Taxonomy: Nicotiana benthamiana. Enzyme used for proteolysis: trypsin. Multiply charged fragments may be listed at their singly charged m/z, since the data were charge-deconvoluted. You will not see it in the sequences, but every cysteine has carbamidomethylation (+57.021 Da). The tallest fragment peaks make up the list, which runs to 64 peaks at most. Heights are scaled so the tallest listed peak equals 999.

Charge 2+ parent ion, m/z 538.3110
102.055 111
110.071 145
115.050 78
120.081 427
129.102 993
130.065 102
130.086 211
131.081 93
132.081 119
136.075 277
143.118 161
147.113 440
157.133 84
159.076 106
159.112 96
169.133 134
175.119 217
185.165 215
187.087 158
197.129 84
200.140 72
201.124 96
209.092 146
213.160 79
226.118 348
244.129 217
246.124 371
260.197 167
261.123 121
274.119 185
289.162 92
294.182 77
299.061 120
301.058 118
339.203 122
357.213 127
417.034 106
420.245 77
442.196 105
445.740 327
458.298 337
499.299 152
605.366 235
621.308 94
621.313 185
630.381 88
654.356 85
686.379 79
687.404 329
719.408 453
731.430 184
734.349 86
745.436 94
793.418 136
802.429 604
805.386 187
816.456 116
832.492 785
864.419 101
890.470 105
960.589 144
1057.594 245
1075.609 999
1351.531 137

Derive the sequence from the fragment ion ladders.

The precursor ion (m/z 538.3110, charge 2+) has a neutral mass of 1074.607 Da.

y series | from C-terminus | start H2O + H+ (19.018):
y1 147.113: +128.095 = K
y2 260.197: +113.084 = L/I
y4 458.298: +198.101 = possibly P + T (order not shown)
y5 605.366: +147.068 = F
y6 719.408: +114.042 = N
y7 832.492: +113.084 = L/I
y8 960.589: +128.097 = K
MH+ minus the last y ion: 115.03 = D

With a proton (1.007) as the starting point, the b ladder from the N-terminus reads:
b2 244.129: +243.122 = possibly D + K, or R + S (order not shown)
b3 357.213: +113.084 = L/I

So far the sequence reads DKLNF<198.101>LK, with masses in place of the unread parts. Read L as L or I.

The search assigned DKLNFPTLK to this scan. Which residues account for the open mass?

198.101: PT, 198.100 by calculation
The whole peptide comes to 1074.607 Da, against 1074.607 measured.

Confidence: firm, 99%
Annotation:
- 120.081: F immonium
- 129.102: y1-H2O
- 130.086: y1-NH3
- 147.113: y1
- 226.118: b2-H2O
- 244.129: b2
- 260.197: y2
- 294.182: y5-H2O 2+
- 339.203: b3-H2O
- 357.213: b3
- 458.298: y4
- 605.366: y5
- 719.408: y6
- 832.492: y7
- 960.589: y8
- 1075.609: precursor